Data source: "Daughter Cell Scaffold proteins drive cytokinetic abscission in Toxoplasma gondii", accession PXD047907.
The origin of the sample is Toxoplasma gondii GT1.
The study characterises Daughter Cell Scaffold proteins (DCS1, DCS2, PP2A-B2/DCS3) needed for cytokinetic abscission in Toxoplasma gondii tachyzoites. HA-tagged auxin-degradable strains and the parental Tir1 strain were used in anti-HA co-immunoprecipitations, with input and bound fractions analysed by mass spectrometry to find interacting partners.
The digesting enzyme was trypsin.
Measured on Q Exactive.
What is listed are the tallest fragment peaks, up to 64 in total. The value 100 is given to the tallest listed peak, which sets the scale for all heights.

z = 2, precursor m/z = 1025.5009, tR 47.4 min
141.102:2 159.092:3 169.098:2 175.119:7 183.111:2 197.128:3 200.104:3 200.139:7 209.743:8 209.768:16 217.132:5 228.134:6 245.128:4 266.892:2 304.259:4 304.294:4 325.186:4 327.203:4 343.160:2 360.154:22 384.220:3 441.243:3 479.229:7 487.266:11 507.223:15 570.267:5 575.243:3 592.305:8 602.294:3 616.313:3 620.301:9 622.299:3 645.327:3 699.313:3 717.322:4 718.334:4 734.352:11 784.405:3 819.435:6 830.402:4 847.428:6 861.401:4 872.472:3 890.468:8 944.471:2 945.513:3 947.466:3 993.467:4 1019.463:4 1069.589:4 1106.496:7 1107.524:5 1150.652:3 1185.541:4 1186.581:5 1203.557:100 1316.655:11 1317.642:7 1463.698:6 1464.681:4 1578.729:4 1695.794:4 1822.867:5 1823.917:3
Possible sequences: {"NLPFDFLPSGTSESAPSQR": "confident"}
Modified residues: none
Precursor mass error: +3.4 ppm
Intensity explained: 63%
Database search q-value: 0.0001
Organism: Toxoplasma gondii
Observed mass: 2048.987 Da
Explained peaks: [(141.102, "internal-AP-CO"), (169.098, "internal-AP"), (175.119, "y1"), (200.139, "a2"), (217.132, "internal-PF-CO"), (228.134, "b2"), (245.128, "internal-PF"), (325.186, "b3"), (343.160, "internal-PSGT"), (360.154, "internal-PFD"), (487.266, "y4"), (507.223, "internal-PFDF"), (602.294, "y12++"), (645.327, "y6"), (717.322, "b6-NH3"), (734.352, "b6"), (819.435, "a7"), (830.402, "b7-NH3"), (847.428, "b7"), (861.401, "y8"), (944.471, "b8"), (1019.463, "y10"), (1106.496, "y11"), (1185.541, "y12-H2O"), (1203.557, "y12"), (1316.655, "y13"), (1463.698, "y14"), (1578.729, "y15"), (1822.867, "y17")]